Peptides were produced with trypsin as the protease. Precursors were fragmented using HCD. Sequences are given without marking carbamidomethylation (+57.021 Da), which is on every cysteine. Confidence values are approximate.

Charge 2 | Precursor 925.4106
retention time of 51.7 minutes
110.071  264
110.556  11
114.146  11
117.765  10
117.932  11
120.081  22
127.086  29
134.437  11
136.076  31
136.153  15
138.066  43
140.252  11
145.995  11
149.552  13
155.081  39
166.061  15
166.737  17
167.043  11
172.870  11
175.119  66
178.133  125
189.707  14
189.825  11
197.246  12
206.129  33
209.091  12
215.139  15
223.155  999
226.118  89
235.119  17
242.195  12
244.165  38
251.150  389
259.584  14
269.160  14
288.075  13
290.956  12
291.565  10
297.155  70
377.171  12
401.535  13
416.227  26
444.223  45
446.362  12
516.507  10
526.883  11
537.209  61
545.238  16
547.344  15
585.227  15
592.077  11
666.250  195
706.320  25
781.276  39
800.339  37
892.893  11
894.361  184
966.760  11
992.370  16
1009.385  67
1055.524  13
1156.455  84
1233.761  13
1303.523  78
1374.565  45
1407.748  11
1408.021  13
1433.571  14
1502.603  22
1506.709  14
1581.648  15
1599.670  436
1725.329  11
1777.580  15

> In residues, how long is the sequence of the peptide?
Number of residues: 16.

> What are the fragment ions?
y1 (175.119) | y4 (537.209) | y5 (666.250) | y6 (781.276) | y7 (894.361) | y8 (1009.385) | y9 (1156.455) | y10 (1303.523) | y11 (1374.565) | y14 (1599.670) | y14²⁺ (800.339) | b2 (251.150) | y14-H2O (1581.648) | a2 (223.155) | int. PG-CO (127.086) | int. PG (155.081) | int. PGA (226.118) | int. PGAA (297.155) | int. PGAAF (444.223) | H immonium (110.071) | F immonium (120.081)

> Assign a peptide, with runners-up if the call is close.
1. HIPGAAFFDIDQ(+0.98)CSDR - 99%